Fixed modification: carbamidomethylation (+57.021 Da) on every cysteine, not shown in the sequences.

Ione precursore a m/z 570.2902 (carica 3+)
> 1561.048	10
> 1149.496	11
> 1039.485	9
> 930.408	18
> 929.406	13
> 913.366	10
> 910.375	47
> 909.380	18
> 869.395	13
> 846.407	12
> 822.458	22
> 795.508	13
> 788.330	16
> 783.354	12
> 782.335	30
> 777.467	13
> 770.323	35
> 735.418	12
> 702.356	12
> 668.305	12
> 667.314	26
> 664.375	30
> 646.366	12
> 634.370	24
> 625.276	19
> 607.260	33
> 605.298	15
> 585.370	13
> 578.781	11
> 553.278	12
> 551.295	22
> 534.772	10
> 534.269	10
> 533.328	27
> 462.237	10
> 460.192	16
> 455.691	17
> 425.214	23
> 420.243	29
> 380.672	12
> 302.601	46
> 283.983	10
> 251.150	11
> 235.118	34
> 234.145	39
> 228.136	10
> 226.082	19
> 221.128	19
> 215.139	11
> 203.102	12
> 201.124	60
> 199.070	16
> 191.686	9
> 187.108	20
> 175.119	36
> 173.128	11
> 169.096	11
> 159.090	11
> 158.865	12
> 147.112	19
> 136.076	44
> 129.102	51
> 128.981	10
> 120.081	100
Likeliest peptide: ENPHFYVSTTLSVSK, high
Modifications: none; Precursor mass error: +1.2 ppm; Share of listed intensity explained: 39%; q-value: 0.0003; Measured neutral mass: 1707.849 Da
Peaks accounted for: y1 +K 147.11 | y2 +S 234.15 | y4 +SV 420.24 | y5 +L 533.33 | y6 +T 634.37 | y7 +T 735.42 | y8 +S 822.46 | b5 625.28 | b6 +Y 788.33 | y1-H2O 129.10 | b2-H2O 226.08 | b4-H2O 460.19 | b5-H2O 607.26 | b6-H2O 770.32 | b7-H2O 869.40 | imm(F) 120.08 | imm(Y) 136.08
Likely co-fragmented peptide: QLHTAILFDNQSYR, 3+, precursor 569.30. Ions: y1 175.12 | y3 425.21 | b5 551.30 | b6 664.38 | y5 667.31 | y6 782.34 | y7 929.41

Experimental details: The sample was taken from Aspergillus brasiliensis CBS 101740. The sample: strain: CBS 101740; material: conidia; treatment: untreated control; dose: 0 J/cm2. The peptides come from proteins digested with trypsin. Measured on Q Exactive HF.